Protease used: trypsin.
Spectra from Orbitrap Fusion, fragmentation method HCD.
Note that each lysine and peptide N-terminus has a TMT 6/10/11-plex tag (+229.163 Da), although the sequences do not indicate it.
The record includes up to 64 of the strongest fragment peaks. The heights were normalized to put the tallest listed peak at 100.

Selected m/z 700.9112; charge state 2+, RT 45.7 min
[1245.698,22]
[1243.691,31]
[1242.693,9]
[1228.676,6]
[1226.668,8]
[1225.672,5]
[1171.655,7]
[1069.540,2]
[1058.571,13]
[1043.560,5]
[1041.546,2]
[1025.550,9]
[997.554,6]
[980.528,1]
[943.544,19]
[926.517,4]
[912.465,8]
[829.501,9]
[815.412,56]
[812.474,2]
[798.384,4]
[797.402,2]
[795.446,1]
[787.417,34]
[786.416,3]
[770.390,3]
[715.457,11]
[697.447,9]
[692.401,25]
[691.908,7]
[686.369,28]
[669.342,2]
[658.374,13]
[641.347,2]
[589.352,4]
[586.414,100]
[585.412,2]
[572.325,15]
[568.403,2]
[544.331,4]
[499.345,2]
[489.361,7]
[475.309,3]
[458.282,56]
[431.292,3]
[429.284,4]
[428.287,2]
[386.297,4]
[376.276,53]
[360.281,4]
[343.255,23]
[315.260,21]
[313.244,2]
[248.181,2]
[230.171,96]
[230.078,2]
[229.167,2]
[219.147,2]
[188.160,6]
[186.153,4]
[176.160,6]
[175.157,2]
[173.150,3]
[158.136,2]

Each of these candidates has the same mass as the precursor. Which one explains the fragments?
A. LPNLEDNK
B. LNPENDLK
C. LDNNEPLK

C, LDNNEPLK.

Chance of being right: 99%
Interpreted peaks: 230.078 = internal-DN, 230.171 = intact tag, 315.260 = a1, 343.255 = b1, 376.276 = y1, 458.282 = b2, 489.361 = y2, 544.331 = a3, 568.403 = y3-H2O, 572.325 = b3, 586.414 = y3, 658.374 = a4, 669.342 = b4-NH3, 686.369 = b4, 691.908 = precursor-H2O^2+, 692.401 = precursor-NH3^2+, 697.447 = y4-H2O, 715.457 = y4, 787.417 = a5, 797.402 = b5-H2O, 798.384 = b5-NH3, 812.474 = y5-NH3, 815.412 = b5, 829.501 = y5, 912.465 = b6, 926.517 = y6-NH3, 943.544 = y6, 997.554 = a7, 1025.550 = b7, 1041.546 = y7-NH3, 1058.571 = y7